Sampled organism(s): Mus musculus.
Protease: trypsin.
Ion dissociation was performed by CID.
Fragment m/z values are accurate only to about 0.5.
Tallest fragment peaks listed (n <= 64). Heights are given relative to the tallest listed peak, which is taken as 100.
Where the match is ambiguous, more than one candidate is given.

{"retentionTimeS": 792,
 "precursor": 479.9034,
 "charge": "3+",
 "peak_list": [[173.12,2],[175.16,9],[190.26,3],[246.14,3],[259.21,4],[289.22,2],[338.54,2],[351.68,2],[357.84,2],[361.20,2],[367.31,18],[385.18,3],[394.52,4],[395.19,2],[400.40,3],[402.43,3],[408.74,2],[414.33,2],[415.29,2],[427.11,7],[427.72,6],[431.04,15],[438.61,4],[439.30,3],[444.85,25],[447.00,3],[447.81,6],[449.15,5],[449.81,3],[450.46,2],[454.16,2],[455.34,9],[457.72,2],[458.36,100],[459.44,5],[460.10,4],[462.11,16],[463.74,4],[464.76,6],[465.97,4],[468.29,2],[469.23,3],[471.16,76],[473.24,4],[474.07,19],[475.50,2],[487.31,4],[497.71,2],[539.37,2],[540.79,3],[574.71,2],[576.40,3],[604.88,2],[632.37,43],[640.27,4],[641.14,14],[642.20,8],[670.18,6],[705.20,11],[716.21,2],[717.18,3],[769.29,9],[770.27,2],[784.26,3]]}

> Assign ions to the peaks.
y1 +R = 175.16, y3 +AD = 361.20, y6 2+ +SER = 367.31, y9 2+ +SME = 540.79, b4 = 705.20, b9 2+ = 632.37, b2-H2O = 427.11, p-H2O 3+ = 474.07

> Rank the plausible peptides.
(+229.16)-QSMESERADR [secure]

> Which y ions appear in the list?
y1, y3, y6 and y9.

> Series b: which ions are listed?
b4 and b9.

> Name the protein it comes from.
E3 ubiquitin-protein ligase KCMF1 (Kcmf1, Q80UY2), residues 307 to 316.